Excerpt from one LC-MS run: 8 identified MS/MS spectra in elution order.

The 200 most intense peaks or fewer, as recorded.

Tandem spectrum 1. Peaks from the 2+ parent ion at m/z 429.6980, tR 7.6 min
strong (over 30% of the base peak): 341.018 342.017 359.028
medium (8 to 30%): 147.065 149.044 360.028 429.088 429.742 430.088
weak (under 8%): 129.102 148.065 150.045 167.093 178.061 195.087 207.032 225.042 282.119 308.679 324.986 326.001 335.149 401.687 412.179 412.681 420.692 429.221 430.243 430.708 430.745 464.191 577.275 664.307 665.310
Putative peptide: GHSLEC[+57.0215]R
Probability correct: 90%
Share of listed intensity explained: 8%
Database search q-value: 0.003
Observed mass: 857.381 Da
Order not fixed by the main ion series: G1-H2, C6-R7
Labelled peaks:
* 664.307 = y5+
* 195.087 = b2+
* 167.093 = a2+
* 665.310 = y5+ isotope
* 420.692 = precursor-H2O++
* 335.149 = y2+
* 577.275 = y4+
* 282.119 = b3+
* 464.191 = y3+

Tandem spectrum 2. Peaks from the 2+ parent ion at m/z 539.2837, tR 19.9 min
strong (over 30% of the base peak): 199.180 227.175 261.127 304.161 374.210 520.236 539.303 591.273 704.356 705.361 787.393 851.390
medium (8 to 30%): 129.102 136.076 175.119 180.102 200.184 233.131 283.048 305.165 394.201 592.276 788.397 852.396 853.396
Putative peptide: ILM[+15.9949]IATDER
Probability correct: 99%
Share of listed intensity explained: 86%
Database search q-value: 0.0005
Observed mass: 1076.553 Da
Order not fixed by the main ion series: T6-D7
Labelled peaks:
* 591.273 = y5+
* 704.356 = y6+
* 199.180 = a2+
* 304.161 = y2+
* 787.393 = y7-CH4SO+
* 520.236 = y4+
* 374.210 = b3+
* 851.390 = y7+
* 227.175 = b2+
* 705.361 = y6+ isotope
* 261.127 = internal-LM[+15.9949]
* 233.131 = internal-LM[+15.9949]-CO
* 592.276 = y5+ isotope
* 852.396 = y7+ isotope
* 788.397 = y7-CH4SO+ isotope
* 305.165 = y2+ isotope
* 175.119 = y1+
* 853.396 = y7+ 2nd isotope
* 200.184 = a2+ isotope

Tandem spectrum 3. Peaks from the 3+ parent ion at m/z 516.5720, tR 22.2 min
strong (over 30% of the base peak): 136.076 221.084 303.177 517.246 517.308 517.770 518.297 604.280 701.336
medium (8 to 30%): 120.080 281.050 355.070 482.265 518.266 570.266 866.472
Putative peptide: HFTPSYNPWDQR
Probability correct: 90%
Share of listed intensity explained: 44%
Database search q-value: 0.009
Observed mass: 1546.694 Da
Order not fixed by the main ion series: H1-S5, Y6-N7, W9-D10, Q11-R12
Labelled peaks:
* 136.076 = immonium Y
* 701.336 = y5+
* 303.177 = y2+
* 604.280 = y4+
* 120.080 = immonium F
* 570.266 = b5+

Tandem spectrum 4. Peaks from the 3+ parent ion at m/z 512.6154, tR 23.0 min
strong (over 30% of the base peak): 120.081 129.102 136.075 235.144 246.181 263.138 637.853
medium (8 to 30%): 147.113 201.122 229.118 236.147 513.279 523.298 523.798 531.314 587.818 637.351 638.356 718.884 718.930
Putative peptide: VYVETGKLDLGDVK
Probability correct: 99%
Share of listed intensity explained: 77%
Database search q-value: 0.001
Observed mass: 1534.824 Da
Order not fixed by the main ion series: T5-D9, L10-D12
Labelled peaks:
* 235.144 = a2+
* 136.075 = immonium Y
* 246.181 = y2+
* 129.102 = y1-H2O+
* 263.138 = b2+
* 637.351 = y12++
* 523.298 = y10++
* 587.818 = y11++
* 147.113 = y1+
* 523.798 = y10++ isotope
* 531.314 = y5+
* 718.884 = y13++
* 229.118 = internal-VE
* 236.147 = a2+ isotope
* 201.122 = internal-VE-CO

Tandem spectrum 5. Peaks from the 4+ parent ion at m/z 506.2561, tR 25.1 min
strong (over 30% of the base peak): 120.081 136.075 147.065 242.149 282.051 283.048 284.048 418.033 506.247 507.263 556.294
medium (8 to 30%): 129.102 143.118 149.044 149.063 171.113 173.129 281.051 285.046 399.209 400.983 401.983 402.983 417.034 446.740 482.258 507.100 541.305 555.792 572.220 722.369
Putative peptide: LQPTEEDVFAAVSHVHSR
Probability correct: 90%
Share of listed intensity explained: 28%
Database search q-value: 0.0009
Observed mass: 2020.995 Da
Order not fixed by the main ion series: L1-Q2, P3-V8, A11-V12, S13-V15, H16-R18
Labelled peaks:
* 120.081 = immonium F
* 242.149 = b2+
* 446.740 = y8++
* 572.220 = internal-PTEED
* 482.258 = y9++
* 722.369 = y6+
* 555.792 = y10++
* 399.209 = y3+

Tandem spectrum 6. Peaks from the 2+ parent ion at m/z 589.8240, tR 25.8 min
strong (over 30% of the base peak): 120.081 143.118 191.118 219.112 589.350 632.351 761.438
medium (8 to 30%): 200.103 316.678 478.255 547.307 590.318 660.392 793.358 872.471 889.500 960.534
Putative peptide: AFAQTIADTLK
Probability correct: 99%
Share of listed intensity explained: 60%
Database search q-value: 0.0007
Observed mass: 1177.633 Da
Order not fixed by the main ion series: A1-F2, A7-K11
Labelled peaks:
* 191.118 = a2+
* 120.081 = immonium F
* 219.112 = b2+
* 761.438 = y7+
* 960.534 = y9+
* 547.307 = y5+
* 660.392 = y6+
* 889.500 = y8+
* 872.471 = y8-NH3+
* 200.103 = internal-AQ

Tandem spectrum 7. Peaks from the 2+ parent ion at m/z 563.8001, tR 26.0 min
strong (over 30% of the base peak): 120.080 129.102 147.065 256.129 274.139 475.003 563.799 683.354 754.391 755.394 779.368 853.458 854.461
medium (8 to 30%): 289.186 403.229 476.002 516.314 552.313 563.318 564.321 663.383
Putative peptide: SSVVAMLYTR
Probability correct: 90%
Share of listed intensity explained: 60%
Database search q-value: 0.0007
Observed mass: 1125.586 Da
Order not fixed by the main ion series: S1-V3, L7-R10
Labelled peaks:
* 853.458 = y7+
* 754.391 = y6+
* 256.129 = b3-H2O+
* 683.354 = y5+
* 274.139 = b3+
* 755.394 = y6+ isotope
* 854.461 = y7+ isotope
* 563.799 = precursor++
* 552.313 = y4+

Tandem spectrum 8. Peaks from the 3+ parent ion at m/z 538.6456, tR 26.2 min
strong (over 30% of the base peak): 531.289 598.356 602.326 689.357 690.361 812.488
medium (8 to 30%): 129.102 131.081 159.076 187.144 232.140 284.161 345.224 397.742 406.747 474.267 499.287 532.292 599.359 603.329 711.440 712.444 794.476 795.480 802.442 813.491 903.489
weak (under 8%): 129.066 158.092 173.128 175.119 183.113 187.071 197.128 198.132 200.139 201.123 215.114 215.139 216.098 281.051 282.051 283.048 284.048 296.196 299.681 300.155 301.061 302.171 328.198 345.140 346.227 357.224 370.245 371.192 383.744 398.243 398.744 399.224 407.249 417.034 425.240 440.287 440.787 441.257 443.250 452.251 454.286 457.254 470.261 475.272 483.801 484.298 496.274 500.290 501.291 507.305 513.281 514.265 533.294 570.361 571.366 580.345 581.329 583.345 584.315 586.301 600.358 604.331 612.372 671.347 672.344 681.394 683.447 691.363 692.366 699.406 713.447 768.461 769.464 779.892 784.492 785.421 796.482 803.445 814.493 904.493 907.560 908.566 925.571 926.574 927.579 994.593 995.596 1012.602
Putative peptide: KAGIEVITISAGELGR
Probability correct: 99%
Share of listed intensity explained: 91%
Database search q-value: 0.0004
Observed mass: 1612.915 Da
Order not fixed by the main ion series: K1-A2, G3-I4
Labelled peaks:
* 689.357 = y7+
* 531.289 = y5+
* 602.326 = y6+
* 598.356 = b6+
* 690.361 = y7+ isotope
* 812.488 = b8+
* 711.440 = b7+
* 794.476 = b8-H2O+
* 532.292 = y5+ isotope
* 187.144 = internal-IT-CO
* 345.224 = y3+
* 903.489 = y9+
* 599.359 = b6+ isotope
* 813.491 = b8+ isotope
* 802.442 = y8+
* 406.747 = b8++
* 603.329 = y6+ isotope
* 712.444 = b7+ isotope
* 159.076 = internal-SA
* 131.081 = internal-SA-CO
* 397.742 = b8-H2O++
* 474.267 = y4+
* 232.140 = y2+
* 284.161 = internal-TIS-H2O
* 795.480 = b8-H2O+ isotope
* 499.287 = b5+
* 691.363 = y7+ 2nd isotope
* 925.571 = b9+
* 398.243 = b8-H2O++ isotope
* 803.445 = y8+ isotope
* 533.294 = y5+ 2nd isotope
* 994.593 = b10-H2O+
* 215.139 = internal-IT
* 904.493 = y9+ isotope
* 175.119 = y1+
* 407.249 = b8++ isotope
* 201.123 = internal-IS
* 346.227 = y3+ isotope
* 197.128 = internal-IT-H2O
* 370.245 = b4+
* 600.358 = b6+ 2nd isotope
* 796.482 = b8-H2O+ 2nd isotope
* 399.224 = internal-GIEV
* 570.361 = a6+
* 580.345 = b6-H2O+
* 371.192 = internal-AGIE
* 328.198 = y3-NH3+
* 216.098 = internal-SAG
* 173.128 = internal-IS-CO
* 514.265 = y5-NH3+
* 183.113 = b2-NH3+
* 995.596 = b10-H2O+ isotope
* 1012.602 = b10+
* 814.493 = b8+ 2nd isotope
* 683.447 = a7+
* 158.092 = y1-NH3+
* 215.114 = y2-NH3+
* 713.447 = b7+ 2nd isotope
* 300.155 = internal-GIE
* 500.290 = b5+ isotope
* 345.140 = internal-SAGE
* 475.272 = y4+ isotope
* 584.315 = y6-H2O+
* 604.331 = y6+ 2nd isotope
* 443.250 = internal-EVIT
* 907.560 = b9-H2O+
* 671.347 = y7-H2O+
* 129.066 = internal-AG
* 581.329 = b6-NH3+
* 187.071 = internal-GE
* 302.171 = internal-TIS
* 398.744 = b8-H2O++ 2nd isotope
* 200.139 = b2+
* 672.344 = y7-H2O+ isotope
* 571.366 = a6+ isotope
* 692.366 = y7+ 3rd isotope
* 454.286 = b9-H2O++
* 784.492 = a8+
* 513.281 = y5-H2O+
* 452.251 = y9++
* 299.681 = b6++
* 926.574 = b9+ isotope
* 908.566 = b9-H2O+ isotope
* 785.421 = y8-NH3+
* 927.579 = b9+ 2nd isotope
* 501.291 = b5+ 2nd isotope

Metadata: Experimental condition: material: biological traces on historical clothing; extract: SDS-PAGE single band, trypsin digest. Digested with trypsin. Instrument used: Orbitrap Astral.